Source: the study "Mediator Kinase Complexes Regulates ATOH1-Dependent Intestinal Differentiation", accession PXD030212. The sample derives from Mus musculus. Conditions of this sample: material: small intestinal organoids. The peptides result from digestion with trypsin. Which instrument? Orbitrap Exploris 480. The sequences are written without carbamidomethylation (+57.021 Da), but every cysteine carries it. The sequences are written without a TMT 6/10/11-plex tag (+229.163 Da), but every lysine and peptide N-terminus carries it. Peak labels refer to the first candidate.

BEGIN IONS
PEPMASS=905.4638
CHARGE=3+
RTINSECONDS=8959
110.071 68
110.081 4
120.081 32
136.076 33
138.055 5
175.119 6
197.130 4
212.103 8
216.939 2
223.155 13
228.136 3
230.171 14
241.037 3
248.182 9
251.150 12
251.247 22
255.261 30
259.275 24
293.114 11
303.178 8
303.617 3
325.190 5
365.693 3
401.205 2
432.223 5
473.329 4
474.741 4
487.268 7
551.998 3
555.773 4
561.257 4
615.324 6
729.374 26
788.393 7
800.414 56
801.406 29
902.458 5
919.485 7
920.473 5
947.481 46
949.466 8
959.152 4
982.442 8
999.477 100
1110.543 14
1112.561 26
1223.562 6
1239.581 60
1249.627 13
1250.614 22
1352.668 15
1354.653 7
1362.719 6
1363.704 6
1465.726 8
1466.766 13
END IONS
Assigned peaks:
y1: 175.119
y2: 303.178
y3: 432.223
y4: 561.257
y6: 788.393
y8: 999.477
y9: 1112.561
y10: 1249.627
y11: 1362.719
b2: 487.268
b3: 615.324
b4: 729.374
b5: 800.414
b6: 947.481
b7: 1110.543
b8: 1239.581
b9: 1352.668
b10: 1465.726
y8-NH3: 982.442
y15-NH3++: 949.466
a6: 919.485
int. PN: 212.103
int. LH-CO: 223.155
int. NL: 228.136
int. LH: 251.150
int. YE: 293.114
immonium H: 110.071
immonium F: 120.081
immonium Y: 136.076
whole tag: 230.171
Shortlist:
#1 EQQNAFYEILHLPNLNEEQR (99%)
PTMs: only the fixed ones
Calculated mass: 2713.3663 Da
Precursor mass error: +1.2 ppm
Cleavages seen: 16 of 19
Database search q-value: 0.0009
Organism: Staphylococcus aureus
Precursor neutral mass: 2713.370 Da
Residues whose order the peaks leave open: E1-Q2, P13-N14, L15-N16